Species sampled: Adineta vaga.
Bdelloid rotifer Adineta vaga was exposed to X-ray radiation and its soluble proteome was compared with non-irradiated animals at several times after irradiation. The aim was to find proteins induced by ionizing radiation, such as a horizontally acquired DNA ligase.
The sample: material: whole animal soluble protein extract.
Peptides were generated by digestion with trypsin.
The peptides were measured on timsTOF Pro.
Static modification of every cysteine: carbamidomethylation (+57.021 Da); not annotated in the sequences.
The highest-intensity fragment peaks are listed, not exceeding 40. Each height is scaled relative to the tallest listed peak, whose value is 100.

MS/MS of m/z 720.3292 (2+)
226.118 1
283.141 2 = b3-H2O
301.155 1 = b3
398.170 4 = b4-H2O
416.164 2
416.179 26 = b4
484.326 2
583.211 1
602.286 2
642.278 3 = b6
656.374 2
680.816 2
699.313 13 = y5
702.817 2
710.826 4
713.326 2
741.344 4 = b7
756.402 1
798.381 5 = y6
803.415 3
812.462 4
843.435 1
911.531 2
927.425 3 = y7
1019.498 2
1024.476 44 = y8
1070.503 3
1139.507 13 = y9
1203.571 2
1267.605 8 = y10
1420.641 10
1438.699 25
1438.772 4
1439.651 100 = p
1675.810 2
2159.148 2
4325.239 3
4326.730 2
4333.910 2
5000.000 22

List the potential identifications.
GDKDPEVYTMER
Probability correct: 99%

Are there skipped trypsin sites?
Number missed: 1, directly after K3.